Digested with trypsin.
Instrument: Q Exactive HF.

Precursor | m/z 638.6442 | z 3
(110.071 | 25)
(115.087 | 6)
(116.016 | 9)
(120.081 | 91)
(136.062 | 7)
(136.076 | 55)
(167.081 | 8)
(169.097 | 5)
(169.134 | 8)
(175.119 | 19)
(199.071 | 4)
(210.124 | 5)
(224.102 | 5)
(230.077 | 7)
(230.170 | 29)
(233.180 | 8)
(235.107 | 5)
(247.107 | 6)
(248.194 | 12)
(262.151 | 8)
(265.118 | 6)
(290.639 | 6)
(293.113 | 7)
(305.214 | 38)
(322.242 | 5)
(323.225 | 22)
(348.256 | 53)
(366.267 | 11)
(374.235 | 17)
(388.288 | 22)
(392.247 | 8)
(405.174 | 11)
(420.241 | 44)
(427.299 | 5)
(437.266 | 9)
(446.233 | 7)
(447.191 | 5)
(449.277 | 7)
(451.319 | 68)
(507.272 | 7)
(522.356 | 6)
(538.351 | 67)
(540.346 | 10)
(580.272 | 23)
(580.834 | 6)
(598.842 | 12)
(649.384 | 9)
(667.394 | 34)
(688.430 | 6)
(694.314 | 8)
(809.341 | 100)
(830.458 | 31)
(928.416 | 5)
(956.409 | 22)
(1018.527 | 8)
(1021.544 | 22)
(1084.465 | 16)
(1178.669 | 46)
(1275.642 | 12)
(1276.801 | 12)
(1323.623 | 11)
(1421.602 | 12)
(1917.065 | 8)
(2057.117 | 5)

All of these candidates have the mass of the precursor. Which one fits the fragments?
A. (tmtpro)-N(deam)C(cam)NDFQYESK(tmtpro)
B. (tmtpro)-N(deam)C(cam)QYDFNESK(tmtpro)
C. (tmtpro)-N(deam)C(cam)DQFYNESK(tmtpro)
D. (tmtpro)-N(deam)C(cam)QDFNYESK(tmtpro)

(tmtpro)-N(deam)C(cam)NDFQYESK(tmtpro), choice A. Matches (b and y ions) = 10 for A, 5 for B, 5 for C and 7 for D.

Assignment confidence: high, 99%
Annotated peaks: 120.081 [immonium F] | 136.076 [immonium Y] | 230.077 [ND internal] | 265.118 [YE-CO internal] | 293.113 [YE internal] | 305.214 [whole tag] | 392.247 [a1] | 420.241 [b1] | 451.319 [y1] | 538.351 [y2] | 580.272 [b2] | 649.384 [y3-H2O] | 667.394 [y3] | 694.314 [b3] | 809.341 [b4] | 830.458 [y4] | 928.416 [a5] | 956.409 [b5] | 1084.465 [b6]